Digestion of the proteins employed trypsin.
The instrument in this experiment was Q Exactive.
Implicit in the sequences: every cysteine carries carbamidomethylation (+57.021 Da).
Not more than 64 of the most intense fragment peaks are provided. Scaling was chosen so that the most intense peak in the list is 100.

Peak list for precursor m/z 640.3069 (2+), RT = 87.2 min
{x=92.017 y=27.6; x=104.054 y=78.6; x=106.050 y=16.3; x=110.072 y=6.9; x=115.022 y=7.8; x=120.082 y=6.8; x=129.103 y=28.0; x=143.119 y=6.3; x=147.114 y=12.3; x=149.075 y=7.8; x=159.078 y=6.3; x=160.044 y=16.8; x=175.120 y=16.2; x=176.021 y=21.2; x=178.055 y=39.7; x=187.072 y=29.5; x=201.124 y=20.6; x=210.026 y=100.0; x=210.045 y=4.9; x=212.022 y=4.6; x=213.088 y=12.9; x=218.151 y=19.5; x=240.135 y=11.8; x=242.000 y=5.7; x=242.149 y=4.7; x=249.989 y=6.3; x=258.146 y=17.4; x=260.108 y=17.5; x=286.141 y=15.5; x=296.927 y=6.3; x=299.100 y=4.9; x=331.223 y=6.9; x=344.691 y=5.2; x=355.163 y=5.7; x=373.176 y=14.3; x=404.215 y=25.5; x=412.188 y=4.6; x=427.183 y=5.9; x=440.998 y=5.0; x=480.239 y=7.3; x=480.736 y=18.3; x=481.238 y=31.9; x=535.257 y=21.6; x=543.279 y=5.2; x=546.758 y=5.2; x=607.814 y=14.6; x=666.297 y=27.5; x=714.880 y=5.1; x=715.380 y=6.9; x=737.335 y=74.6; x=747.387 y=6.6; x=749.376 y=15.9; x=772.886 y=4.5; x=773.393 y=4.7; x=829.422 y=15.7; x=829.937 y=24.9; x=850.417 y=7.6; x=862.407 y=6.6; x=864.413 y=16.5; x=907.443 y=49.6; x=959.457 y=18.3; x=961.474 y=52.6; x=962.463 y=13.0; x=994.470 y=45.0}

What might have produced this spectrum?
{"GDLSGIAMMGEAK": "99%"}

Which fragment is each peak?
y1 (147.114), y2 (218.151), y4 (404.215), y5 (535.257), y6 (666.297), y7 (737.335), y8 (850.417), y9 (907.443), y10 (994.470), b3 (286.141), b4 (373.176), b6 (543.279), y1-H2O (129.103), y2-NH3 (201.124), b4-H2O (355.163), b5-H2O (412.188), a3 (258.146), internal GIA (242.149), Imm-M (104.054)

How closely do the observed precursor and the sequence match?
m/z calculated: 640.3047. Resulting error: +3.5 ppm.

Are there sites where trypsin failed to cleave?
There are none.

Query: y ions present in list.
y1, y2, y4, y5, y6, y7, y8, y9 and y10.